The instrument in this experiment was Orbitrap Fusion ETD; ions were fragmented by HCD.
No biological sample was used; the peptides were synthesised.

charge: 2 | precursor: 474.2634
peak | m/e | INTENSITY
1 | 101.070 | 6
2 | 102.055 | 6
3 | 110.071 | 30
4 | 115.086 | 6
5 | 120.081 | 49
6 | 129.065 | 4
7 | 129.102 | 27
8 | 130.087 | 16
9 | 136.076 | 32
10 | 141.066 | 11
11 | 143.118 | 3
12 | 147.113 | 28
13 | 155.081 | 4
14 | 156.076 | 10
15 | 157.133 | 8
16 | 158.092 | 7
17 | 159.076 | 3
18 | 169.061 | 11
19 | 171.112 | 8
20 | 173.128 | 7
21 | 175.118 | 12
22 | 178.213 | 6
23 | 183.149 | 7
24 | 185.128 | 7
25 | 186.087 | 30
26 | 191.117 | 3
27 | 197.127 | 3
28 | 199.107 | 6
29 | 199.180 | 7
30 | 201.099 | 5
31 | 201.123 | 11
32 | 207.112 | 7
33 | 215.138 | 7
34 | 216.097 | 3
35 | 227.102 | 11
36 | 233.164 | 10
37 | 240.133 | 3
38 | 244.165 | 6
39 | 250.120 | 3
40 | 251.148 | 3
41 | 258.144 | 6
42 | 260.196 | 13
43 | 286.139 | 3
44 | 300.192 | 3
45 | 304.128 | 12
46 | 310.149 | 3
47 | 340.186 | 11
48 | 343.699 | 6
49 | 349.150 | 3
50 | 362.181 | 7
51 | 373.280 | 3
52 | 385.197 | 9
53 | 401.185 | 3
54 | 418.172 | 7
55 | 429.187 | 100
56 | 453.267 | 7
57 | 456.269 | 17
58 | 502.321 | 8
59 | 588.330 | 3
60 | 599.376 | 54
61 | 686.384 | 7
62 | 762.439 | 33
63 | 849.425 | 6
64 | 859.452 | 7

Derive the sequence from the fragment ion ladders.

The neutral mass calculated from the precursor m/z 474.2634 and charge 2+ is 946.512 Da.

With water plus a proton (19.018) as the starting point, the y ladder from the C-terminus reads:
y1 147.113: +128.095 = K
y2 260.196: +113.083 = L/I
y3 373.280: +113.084 = L/I
y4 502.321: +129.041 = E
y5 599.376: +97.055 = P
y6 762.439: +163.063 = Y
From the final y ion to the whole peptide (MH+): 185.08 = maybe A + N, or G + Q; order not shown

The b ions, taken from the N-terminus, build up from a proton (1.007):
b2 186.087: +185.080 = maybe A + N, or G + Q; order not shown
b3 349.150: +163.063 = Y

That gives [gap 185.080]YPELLK; these steps do not settle the rest. L = Leu or Ile.

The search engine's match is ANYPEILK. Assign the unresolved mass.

185.080: AN, 185.080 by calculation
Whole peptide: calculated 946.512 Da, measured 946.512.

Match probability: 99%
Peak assignments: 147.113 = y1 | 260.196 = y2 | 373.280 = y3 | 502.321 = y4 | 599.376 = y5 | 300.192 = y5²⁺ | 762.439 = y6 | 186.087 = b2 | 349.150 = b3 | 129.102 = y1-H2O | 130.087 = y1-NH3 | 859.452 = y7-NH3 | 169.061 = b2-NH3 | 158.092 = a2 | 199.107 = int PE-CO | 227.102 = int PE | 340.186 = int PEI | 453.267 = int PEIL | 102.055 = immonium E | 136.076 = immonium Y